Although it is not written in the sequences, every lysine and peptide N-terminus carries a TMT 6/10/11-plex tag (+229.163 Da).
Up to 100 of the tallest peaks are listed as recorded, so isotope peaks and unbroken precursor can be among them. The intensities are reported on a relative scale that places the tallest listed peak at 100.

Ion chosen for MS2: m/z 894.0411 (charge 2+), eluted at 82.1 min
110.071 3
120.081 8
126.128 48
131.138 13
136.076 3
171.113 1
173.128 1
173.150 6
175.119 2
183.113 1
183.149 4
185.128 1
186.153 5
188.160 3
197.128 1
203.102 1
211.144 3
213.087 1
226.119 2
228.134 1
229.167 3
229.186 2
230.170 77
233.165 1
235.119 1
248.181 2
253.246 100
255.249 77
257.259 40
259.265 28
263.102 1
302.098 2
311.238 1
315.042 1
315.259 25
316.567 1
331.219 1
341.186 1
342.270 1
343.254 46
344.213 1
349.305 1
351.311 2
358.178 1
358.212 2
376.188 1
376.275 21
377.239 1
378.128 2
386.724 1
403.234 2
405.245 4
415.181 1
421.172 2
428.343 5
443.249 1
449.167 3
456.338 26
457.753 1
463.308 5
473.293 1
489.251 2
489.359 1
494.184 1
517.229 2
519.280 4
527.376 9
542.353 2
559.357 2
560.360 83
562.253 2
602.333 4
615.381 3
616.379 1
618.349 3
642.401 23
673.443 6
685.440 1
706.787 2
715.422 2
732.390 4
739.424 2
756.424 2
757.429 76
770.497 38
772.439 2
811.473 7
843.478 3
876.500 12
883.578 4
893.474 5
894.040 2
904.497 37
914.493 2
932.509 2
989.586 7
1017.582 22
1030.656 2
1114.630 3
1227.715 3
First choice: LIADDFLPLPSK
Assignment confidence: 99%
PTMs: only the fixed ones
Theoretical neutral mass: 1786.0646 Da
Mass error: +1.7 ppm
Bonds covered: 11 of 11
Protein: UTP--glucose-1-phosphate uridylyltransferase (KIW84_021447, A0A9D4Y9Y0)
Protein positions: 170-181
Order taken from the database: none
Ion assignments: {"560.360": "y3", "230.170": "tag ion", "757.429": "b5", "126.128": "reporter ion", "343.254": "b1", "770.497": "y5", "904.497": "b6", "456.338": "b2", "315.259": "a1", "642.401": "b4", "1017.582": "b7", "376.275": "y1", "131.138": "reporter ion", "876.500": "a6", "527.376": "b3", "120.081": "Imm-F", "989.586": "a7", "673.443": "y4", "428.343": "a2", "463.308": "y2", "883.578": "y6", "183.149": "internal LP-28", "211.144": "internal LP", "1227.715": "b9", "1114.630": "b8", "449.167": "internal ADDF", "378.128": "internal DDF", "542.353": "y3-18", "739.424": "b5-18", "1030.656": "y7", "358.212": "internal FLP", "302.098": "internal ADD", "894.040": "precursor^2", "263.102": "internal DF", "415.181": "internal IADD", "376.188": "internal DFL", "185.128": "internal IA"}

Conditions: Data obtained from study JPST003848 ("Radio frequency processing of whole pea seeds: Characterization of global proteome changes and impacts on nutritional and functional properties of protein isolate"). The sample was prepared from Lathyrus oleraceus subsp. oleraceus. Conditions of this sample: material: seed protein isolate. For digestion, trypsin was used. The peptides were measured on Q Exactive.